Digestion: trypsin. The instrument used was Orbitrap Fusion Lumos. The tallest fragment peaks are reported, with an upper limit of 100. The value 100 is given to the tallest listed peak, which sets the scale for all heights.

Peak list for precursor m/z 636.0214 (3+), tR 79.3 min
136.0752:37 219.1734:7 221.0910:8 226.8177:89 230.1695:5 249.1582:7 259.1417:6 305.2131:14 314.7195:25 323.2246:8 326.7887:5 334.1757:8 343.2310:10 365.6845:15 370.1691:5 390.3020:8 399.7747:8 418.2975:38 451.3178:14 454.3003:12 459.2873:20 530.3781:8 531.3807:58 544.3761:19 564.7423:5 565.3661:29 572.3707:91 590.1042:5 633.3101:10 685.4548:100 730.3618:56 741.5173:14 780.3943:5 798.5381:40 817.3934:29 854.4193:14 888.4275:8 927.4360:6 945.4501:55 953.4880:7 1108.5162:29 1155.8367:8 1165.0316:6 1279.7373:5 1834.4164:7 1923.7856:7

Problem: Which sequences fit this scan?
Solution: (tmtpro)-PGIILYGASPSGQWR
Assignment confidence: 0.99

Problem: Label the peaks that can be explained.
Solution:
| m/z | ion |
|---|---|
| 136.0752 | imm. Y |
| 221.0910 | internal YG |
| 305.2131 | whole tag |
| 334.1757 | internal LYG |
| 365.6845 | y6++ |
| 370.1691 | internal PSGQ |
| 459.2873 | b2 |
| 544.3761 | a3 |
| 572.3707 | b3 |
| 633.3101 | y5 |
| 685.4548 | b4 |
| 730.3618 | y6 |
| 798.5381 | b5 |
| 817.3934 | y7 |
| 888.4275 | y8 |
| 927.4360 | y9-H2O |
| 945.4501 | y9 |
| 1108.5162 | y10 |